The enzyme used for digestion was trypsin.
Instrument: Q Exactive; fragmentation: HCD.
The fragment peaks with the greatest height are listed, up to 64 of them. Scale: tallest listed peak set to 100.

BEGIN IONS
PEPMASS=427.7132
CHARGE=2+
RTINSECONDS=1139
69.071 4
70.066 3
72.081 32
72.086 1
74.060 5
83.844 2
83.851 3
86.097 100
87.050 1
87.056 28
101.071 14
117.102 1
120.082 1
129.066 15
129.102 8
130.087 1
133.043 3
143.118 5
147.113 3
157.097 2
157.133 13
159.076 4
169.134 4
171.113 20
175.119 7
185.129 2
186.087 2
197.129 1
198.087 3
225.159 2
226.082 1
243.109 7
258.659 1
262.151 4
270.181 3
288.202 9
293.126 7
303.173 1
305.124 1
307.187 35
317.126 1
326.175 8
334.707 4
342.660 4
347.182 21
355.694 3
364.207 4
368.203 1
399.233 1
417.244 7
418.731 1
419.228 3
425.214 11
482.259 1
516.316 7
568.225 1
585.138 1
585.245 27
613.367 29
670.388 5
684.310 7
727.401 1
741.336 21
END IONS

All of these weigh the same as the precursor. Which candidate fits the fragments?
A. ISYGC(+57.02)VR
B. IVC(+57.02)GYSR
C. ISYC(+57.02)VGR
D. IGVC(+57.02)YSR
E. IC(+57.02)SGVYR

The answer is D, IGVC(+57.02)YSR.

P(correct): 99%
Peak annotations:
* 86.097 = Imm-L/I
* 72.081 = Imm-V
* 585.245 = y4+
* 741.336 = y6+
* 171.113 = b2+
* 425.214 = y3+
* 129.102 = internal-GV-CO
* 175.119 = y1+
* 293.126 = y4++
* 684.310 = y5+
* 143.118 = a2+
* 342.660 = y5++
* 262.151 = y2+
* 270.181 = b3+
* 133.043 = Imm-C(cam)
* 157.097 = internal-GV
* 317.126 = internal-GVC(+57.02)